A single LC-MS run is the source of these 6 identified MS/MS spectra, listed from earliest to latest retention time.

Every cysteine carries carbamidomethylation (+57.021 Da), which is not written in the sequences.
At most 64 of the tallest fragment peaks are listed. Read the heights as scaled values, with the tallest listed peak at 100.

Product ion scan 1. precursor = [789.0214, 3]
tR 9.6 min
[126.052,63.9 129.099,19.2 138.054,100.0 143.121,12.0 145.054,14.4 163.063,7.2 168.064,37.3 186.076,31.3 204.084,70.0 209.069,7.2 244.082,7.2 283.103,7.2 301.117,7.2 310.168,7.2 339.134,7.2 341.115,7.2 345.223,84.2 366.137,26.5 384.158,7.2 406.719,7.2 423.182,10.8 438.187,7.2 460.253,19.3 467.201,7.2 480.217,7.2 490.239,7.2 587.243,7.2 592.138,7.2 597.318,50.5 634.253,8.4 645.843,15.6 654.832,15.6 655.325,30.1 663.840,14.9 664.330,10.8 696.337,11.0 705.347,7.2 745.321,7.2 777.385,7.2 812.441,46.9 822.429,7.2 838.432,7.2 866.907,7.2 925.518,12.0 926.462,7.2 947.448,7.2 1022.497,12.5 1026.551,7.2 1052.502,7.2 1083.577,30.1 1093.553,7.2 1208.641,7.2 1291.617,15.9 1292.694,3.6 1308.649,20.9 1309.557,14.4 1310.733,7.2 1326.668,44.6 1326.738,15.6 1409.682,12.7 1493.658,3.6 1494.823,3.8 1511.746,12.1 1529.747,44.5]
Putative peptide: ENGTLSKHDGIR plus an N-glycan near 1038 Da; its composition is open - 90%
Assignments:
[126.052,63.9(?) 129.099,19.2(?) 138.054,100.0(HexNAc fragment) 143.121,12.0(?) 145.054,14.4(?) 163.063,7.2(?) 168.064,37.3(HexNAc-2H2O) 186.076,31.3(HexNAc-H2O) 204.084,70.0(HexNAc) 209.069,7.2(?) 244.082,7.2(?) 283.103,7.2(b3-H2O) 301.117,7.2(b3) 310.168,7.2(?) 339.134,7.2(?) 341.115,7.2(?) 345.223,84.2(y3) 366.137,26.5(HexHexNAc) 384.158,7.2(b4-H2O) 406.719,7.2(y7++) 423.182,10.8(?) 438.187,7.2(?) 460.253,19.3(y4) 467.201,7.2(?) 480.217,7.2(?) 490.239,7.2(?) 587.243,7.2(?) 592.138,7.2(?) 597.318,50.5(y5) 634.253,8.4(?) 645.843,15.6(?) 654.832,15.6(?) 655.325,30.1(?) 663.840,14.9(Y0++) 664.330,10.8(?) 696.337,11.0(?) 705.347,7.2(?) 745.321,7.2(?) 777.385,7.2(?) 812.441,46.9(y7) 822.429,7.2(?) 838.432,7.2(?) 866.907,7.2(Y2++) 925.518,12.0(y8) 926.462,7.2(?) 947.448,7.2(?) 1022.497,12.5(?) 1026.551,7.2(y9) 1052.502,7.2(?) 1083.577,30.1(y10) 1093.553,7.2(?) 1208.641,7.2(?) 1291.617,15.9(?) 1292.694,3.6(?) 1308.649,20.9(?) 1309.557,14.4(?) 1310.733,7.2(?) 1326.668,44.6(Y0) 1326.738,15.6(?) 1409.682,12.7(?) 1493.658,3.6(?) 1494.823,3.8(?) 1511.746,12.1(?) 1529.747,44.5(Y1)]

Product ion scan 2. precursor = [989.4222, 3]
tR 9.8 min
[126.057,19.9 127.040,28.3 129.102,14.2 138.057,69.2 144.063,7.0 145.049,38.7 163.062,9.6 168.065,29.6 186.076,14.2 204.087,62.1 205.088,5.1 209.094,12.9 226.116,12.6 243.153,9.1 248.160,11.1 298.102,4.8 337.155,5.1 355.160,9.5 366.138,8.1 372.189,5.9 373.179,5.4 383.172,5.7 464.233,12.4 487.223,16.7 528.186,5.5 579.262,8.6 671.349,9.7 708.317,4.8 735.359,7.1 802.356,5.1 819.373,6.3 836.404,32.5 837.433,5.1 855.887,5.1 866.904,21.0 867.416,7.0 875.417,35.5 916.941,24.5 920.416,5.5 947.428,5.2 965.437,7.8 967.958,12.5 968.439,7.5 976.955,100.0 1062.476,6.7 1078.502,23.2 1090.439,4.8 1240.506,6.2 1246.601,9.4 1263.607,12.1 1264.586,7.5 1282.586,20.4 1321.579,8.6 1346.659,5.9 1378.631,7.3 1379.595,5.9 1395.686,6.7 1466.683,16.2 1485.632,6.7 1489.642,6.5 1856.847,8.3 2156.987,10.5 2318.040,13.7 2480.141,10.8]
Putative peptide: NKEDALN(HexNAc2Hex5)ETRDSETK - 90%
Molecular formula: C115H192N24O66; Taxon: Oryctolagus cuniculus
Assignments:
[126.057,19.9(?) 127.040,28.3(?) 129.102,14.2(y1-H2O) 138.057,69.2(HexNAc fragment) 144.063,7.0(?) 145.049,38.7(?) 163.062,9.6(?) 168.065,29.6(HexNAc-2H2O) 186.076,14.2(HexNAc-H2O) 204.087,62.1(HexNAc) 205.088,5.1(?) 209.094,12.9(?) 226.116,12.6(b2-NH3) 243.153,9.1(?) 248.160,11.1(y2) 298.102,4.8(?) 337.155,5.1(?) 355.160,9.5(b3-NH3) 366.138,8.1(HexHexNAc) 372.189,5.9(b3) 373.179,5.4(internal TRD) 383.172,5.7(?) 464.233,12.4(y4) 487.223,16.7(b4) 528.186,5.5(Hex2HexNAc) 579.262,8.6(y5) 671.349,9.7(b6) 708.317,4.8(?) 735.359,7.1(y6) 802.356,5.1(b14++) 819.373,6.3(y7-NH3) 836.404,32.5(y7) 837.433,5.1(?) 855.887,5.1(?) 866.904,21.0(?) 867.416,7.0(?) 875.417,35.5(Y0++) 916.941,24.5(?) 920.416,5.5(?) 947.428,5.2(y8-H2O) 965.437,7.8(y8) 967.958,12.5(?) 968.439,7.5(?) 976.955,100.0(Y1++) 1062.476,6.7(y9-NH3) 1078.502,23.2(Y2++) 1090.439,4.8(?) 1240.506,6.2(?) 1246.601,9.4(y11-NH3) 1263.607,12.1(y11) 1264.586,7.5(?) 1282.586,20.4(?) 1321.579,8.6(Y5++) 1346.659,5.9(?) 1378.631,7.3(y12) 1379.595,5.9(?) 1395.686,6.7(?) 1466.683,16.2(?) 1485.632,6.7(b13-NH3) 1489.642,6.5(?) 1856.847,8.3(?) 2156.987,10.5(?) 2318.040,13.7(Y3) 2480.141,10.8(?)]

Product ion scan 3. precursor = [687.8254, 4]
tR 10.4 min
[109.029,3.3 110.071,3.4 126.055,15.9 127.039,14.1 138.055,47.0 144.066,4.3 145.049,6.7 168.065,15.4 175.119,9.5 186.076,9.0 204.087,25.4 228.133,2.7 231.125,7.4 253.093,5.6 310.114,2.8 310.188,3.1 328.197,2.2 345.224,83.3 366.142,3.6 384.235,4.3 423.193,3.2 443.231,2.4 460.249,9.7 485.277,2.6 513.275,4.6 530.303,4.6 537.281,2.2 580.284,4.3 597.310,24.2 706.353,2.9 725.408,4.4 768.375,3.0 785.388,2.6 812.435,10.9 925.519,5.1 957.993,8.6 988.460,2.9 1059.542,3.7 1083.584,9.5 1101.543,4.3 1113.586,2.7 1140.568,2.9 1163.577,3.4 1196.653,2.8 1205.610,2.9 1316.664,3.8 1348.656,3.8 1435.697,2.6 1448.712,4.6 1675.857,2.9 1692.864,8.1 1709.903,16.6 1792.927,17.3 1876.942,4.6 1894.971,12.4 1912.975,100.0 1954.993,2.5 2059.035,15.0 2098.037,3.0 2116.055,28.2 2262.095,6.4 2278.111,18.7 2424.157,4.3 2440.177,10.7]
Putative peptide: VQREN(HexNAc2Hex3Fuc1)GTLSKHDGIR - 90%
Molecular formula: C110H186N28O53; Taxon: Oryctolagus cuniculus
Assignments:
[109.029,3.3(?) 110.071,3.4(immonium H) 126.055,15.9(?) 127.039,14.1(?) 138.055,47.0(HexNAc fragment) 144.066,4.3(HexNAc fragment) 145.049,6.7(?) 168.065,15.4(HexNAc-2H2O) 175.119,9.5(y1) 186.076,9.0(HexNAc-H2O) 204.087,25.4(HexNAc) 228.133,2.7(b2) 231.125,7.4(?) 253.093,5.6(internal HD) 310.114,2.8(internal HDG) 310.188,3.1(?) 328.197,2.2(y3-NH3) 345.224,83.3(y3) 366.142,3.6(HexHexNAc) 384.235,4.3(b3) 423.193,3.2(?) 443.231,2.4(?) 460.249,9.7(y4) 485.277,2.6(?) 513.275,4.6(b4) 530.303,4.6(?) 537.281,2.2(?) 580.284,4.3(y5-NH3) 597.310,24.2(y5) 706.353,2.9(?) 725.408,4.4(y6) 768.375,3.0(?) 785.388,2.6(b7) 812.435,10.9(y7) 925.519,5.1(y8) 957.993,8.6(?) 988.460,2.9(?) 1059.542,3.7(?) 1083.584,9.5(y10) 1101.543,4.3(?) 1113.586,2.7(b10) 1140.568,2.9(?) 1163.577,3.4(?) 1196.653,2.8(?) 1205.610,2.9(?) 1316.664,3.8(?) 1348.656,3.8(b12-NH3) 1435.697,2.6(?) 1448.712,4.6(?) 1675.857,2.9(?) 1692.864,8.1(?) 1709.903,16.6(Y0) 1792.927,17.3(?) 1876.942,4.6(?) 1894.971,12.4(?) 1912.975,100.0(Y1) 1954.993,2.5(?) 2059.035,15.0(Y1+Fuc) 2098.037,3.0(?) 2116.055,28.2(Y2) 2262.095,6.4(Y2+Fuc) 2278.111,18.7(Y3) 2424.157,4.3(?) 2440.177,10.7(Y4)]

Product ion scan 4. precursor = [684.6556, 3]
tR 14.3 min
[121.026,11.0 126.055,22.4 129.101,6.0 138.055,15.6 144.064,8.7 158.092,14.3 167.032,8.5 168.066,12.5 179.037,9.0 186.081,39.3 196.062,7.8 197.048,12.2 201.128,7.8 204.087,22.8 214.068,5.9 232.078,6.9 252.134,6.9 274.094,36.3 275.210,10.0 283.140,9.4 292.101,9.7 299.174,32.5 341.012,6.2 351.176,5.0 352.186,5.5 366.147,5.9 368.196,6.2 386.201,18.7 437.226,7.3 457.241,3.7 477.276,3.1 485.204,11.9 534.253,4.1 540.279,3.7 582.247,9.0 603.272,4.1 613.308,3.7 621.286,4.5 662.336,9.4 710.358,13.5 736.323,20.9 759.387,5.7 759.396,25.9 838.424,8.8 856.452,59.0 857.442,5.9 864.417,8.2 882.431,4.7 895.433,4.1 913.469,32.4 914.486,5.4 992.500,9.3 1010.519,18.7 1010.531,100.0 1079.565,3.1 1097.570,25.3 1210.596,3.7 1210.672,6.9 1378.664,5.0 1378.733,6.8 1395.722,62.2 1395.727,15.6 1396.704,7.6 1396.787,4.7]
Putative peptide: NALSPGPPGQSDKK with O-linked sugar of composition HexNAc1Hex1NeuAc1 (+656.228 Da) (unlocalised) - 90%
Assignments:
[121.026,11.0(?) 126.055,22.4(?) 129.101,6.0(y1-H2O) 138.055,15.6(HexNAc fragment) 144.064,8.7(HexNAc fragment) 158.092,14.3(a2) 167.032,8.5(?) 168.066,12.5(HexNAc-2H2O) 179.037,9.0(?) 186.081,39.3(?) 196.062,7.8(?) 197.048,12.2(?) 201.128,7.8(?) 204.087,22.8(HexNAc) 214.068,5.9(?) 232.078,6.9(?) 252.134,6.9(internal PGP) 274.094,36.3(NeuAc-H2O) 275.210,10.0(y2) 283.140,9.4(internal PGQ) 292.101,9.7(NeuAc) 299.174,32.5(b3) 341.012,6.2(?) 351.176,5.0(?) 352.186,5.5(?) 366.147,5.9(?) 368.196,6.2(b4-H2O) 386.201,18.7(b4) 437.226,7.3(?) 457.241,3.7(y9++) 477.276,3.1(y4) 485.204,11.9(?) 534.253,4.1(?) 540.279,3.7(b6) 582.247,9.0(?) 603.272,4.1(?) 613.308,3.7(?) 621.286,4.5(?) 662.336,9.4(y6) 710.358,13.5(?) 736.323,20.9(?) 759.387,5.7(?) 759.396,25.9(y7) 838.424,8.8(?) 856.452,59.0(y8) 857.442,5.9(?) 864.417,8.2(?) 882.431,4.7(?) 895.433,4.1(?) 913.469,32.4(y9) 914.486,5.4(?) 992.500,9.3(y10-H2O) 1010.519,18.7(?) 1010.531,100.0(y10) 1079.565,3.1(y11-H2O) 1097.570,25.3(y11) 1210.596,3.7(?) 1210.672,6.9(?) 1378.664,5.0(?) 1378.733,6.8(?) 1395.722,62.2(Y0) 1395.727,15.6(?) 1396.704,7.6(?) 1396.787,4.7(?)]

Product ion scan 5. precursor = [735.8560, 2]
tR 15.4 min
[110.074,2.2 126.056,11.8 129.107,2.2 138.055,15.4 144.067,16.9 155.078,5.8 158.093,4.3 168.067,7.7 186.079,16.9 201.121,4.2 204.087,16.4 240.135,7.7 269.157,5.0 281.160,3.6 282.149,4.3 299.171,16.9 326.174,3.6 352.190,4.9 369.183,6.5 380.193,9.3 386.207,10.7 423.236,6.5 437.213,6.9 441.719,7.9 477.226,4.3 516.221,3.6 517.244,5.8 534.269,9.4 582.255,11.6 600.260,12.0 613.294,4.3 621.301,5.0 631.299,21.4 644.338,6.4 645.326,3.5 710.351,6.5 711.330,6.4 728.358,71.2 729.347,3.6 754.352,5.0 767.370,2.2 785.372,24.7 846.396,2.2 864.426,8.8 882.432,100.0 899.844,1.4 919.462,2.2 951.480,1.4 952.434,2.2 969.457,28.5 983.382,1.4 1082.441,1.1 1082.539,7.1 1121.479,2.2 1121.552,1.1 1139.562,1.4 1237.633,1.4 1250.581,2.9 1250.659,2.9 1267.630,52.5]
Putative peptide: NALSPGPPGQSDK and O-linked sugar of composition HexNAc1 (+203.079 Da), position not fixed by the fragments - 90%
Assignments:
[110.074,2.2(?) 126.056,11.8(?) 129.107,2.2(?) 138.055,15.4(HexNAc fragment) 144.067,16.9(HexNAc fragment) 155.078,5.8(?) 158.093,4.3(a2) 168.067,7.7(HexNAc-2H2O) 186.079,16.9(HexNAc-H2O) 201.121,4.2(internal LS) 204.087,16.4(HexNAc) 240.135,7.7(?) 269.157,5.0(?) 281.160,3.6(b3-H2O) 282.149,4.3(b3-NH3) 299.171,16.9(b3) 326.174,3.6(?) 352.190,4.9(?) 369.183,6.5(b4-NH3) 380.193,9.3(internal PPGQ) 386.207,10.7(b4) 423.236,6.5(?) 437.213,6.9(?) 441.719,7.9(y9++) 477.226,4.3(y4) 516.221,3.6(?) 517.244,5.8(?) 534.269,9.4(internal PGPPGQ) 582.255,11.6(internal PPGQSD) 600.260,12.0(?) 613.294,4.3(y6-H2O) 621.301,5.0(?) 631.299,21.4(y6) 644.338,6.4(?) 645.326,3.5(?) 710.351,6.5(y7-H2O) 711.330,6.4(y7-NH3) 728.358,71.2(y7) 729.347,3.6(?) 754.352,5.0(?) 767.370,2.2(y8-H2O) 785.372,24.7(y8) 846.396,2.2(?) 864.426,8.8(y9-H2O) 882.432,100.0(y9) 899.844,1.4(?) 919.462,2.2(b10) 951.480,1.4(?) 952.434,2.2(y10-NH3) 969.457,28.5(y10) 983.382,1.4(?) 1082.441,1.1(?) 1082.539,7.1(y11) 1121.479,2.2(?) 1121.552,1.1(?) 1139.562,1.4(?) 1237.633,1.4(?) 1250.581,2.9(?) 1250.659,2.9(?) 1267.630,52.5(Y0)]

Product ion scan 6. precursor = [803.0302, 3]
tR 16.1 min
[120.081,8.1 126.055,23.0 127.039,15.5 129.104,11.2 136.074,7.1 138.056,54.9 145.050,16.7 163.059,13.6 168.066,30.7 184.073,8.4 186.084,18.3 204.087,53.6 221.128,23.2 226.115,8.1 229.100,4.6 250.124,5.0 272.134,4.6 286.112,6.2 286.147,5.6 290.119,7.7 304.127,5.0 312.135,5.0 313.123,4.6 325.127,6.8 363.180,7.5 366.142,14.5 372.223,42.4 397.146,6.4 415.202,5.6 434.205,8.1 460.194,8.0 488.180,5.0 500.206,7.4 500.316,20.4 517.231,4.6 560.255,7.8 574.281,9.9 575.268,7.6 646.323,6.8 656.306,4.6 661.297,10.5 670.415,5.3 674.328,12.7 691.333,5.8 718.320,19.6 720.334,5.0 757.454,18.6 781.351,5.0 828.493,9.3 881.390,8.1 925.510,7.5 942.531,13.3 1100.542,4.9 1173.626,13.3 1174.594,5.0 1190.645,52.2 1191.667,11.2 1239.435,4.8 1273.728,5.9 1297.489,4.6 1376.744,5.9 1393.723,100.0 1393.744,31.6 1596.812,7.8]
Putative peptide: TFN(HexNAc2Hex5)ASGIKPQK - 90%
Molecular formula: C99H163N17O51; Taxon: Oryctolagus cuniculus
Assignments:
[120.081,8.1(immonium F) 126.055,23.0(?) 127.039,15.5(?) 129.104,11.2(?) 136.074,7.1(?) 138.056,54.9(HexNAc fragment) 145.050,16.7(?) 163.059,13.6(?) 168.066,30.7(HexNAc-2H2O) 184.073,8.4(?) 186.084,18.3(?) 204.087,53.6(HexNAc) 221.128,23.2(a2) 226.115,8.1(?) 229.100,4.6(?) 250.124,5.0(?) 272.134,4.6(?) 286.112,6.2(?) 286.147,5.6(?) 290.119,7.7(?) 304.127,5.0(?) 312.135,5.0(?) 313.123,4.6(?) 325.127,6.8(?) 363.180,7.5(?) 366.142,14.5(HexHexNAc) 372.223,42.4(y3) 397.146,6.4(?) 415.202,5.6(?) 434.205,8.1(b4) 460.194,8.0(?) 488.180,5.0(?) 500.206,7.4(?) 500.316,20.4(y4) 517.231,4.6(?) 560.255,7.8(?) 574.281,9.9(?) 575.268,7.6(?) 646.323,6.8(?) 656.306,4.6(?) 661.297,10.5(?) 670.415,5.3(y6) 674.328,12.7(?) 691.333,5.8(b7) 718.320,19.6(?) 720.334,5.0(?) 757.454,18.6(y7) 781.351,5.0(?) 828.493,9.3(y8) 881.390,8.1(?) 925.510,7.5(y9-NH3) 942.531,13.3(y9) 1100.542,4.9(?) 1173.626,13.3(?) 1174.594,5.0(?) 1190.645,52.2(Y0) 1191.667,11.2(?) 1239.435,4.8(?) 1273.728,5.9(?) 1297.489,4.6(?) 1376.744,5.9(?) 1393.723,100.0(Y1) 1393.744,31.6(?) 1596.812,7.8(Y2)]

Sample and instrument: The origin of the sample is Oryctolagus cuniculus. The study asks whether 18 generations of selection for daily weight gain in a paternal rabbit line changed semen traits, the seminal plasma and sperm proteome, and fertility, by comparing two groups re-derived from vitrified embryos. These runs form a spectral library: a pool of seminal plasma from both groups, split into gel slices and run in data-dependent mode to support later SWATH quantification. The sample: strain: paternal line R; material: seminal plasma; extract: 1D SDS-PAGE gel slices, in-gel trypsin digest. The digestion used trypsin. The mass spectrometer was TripleTOF 5600.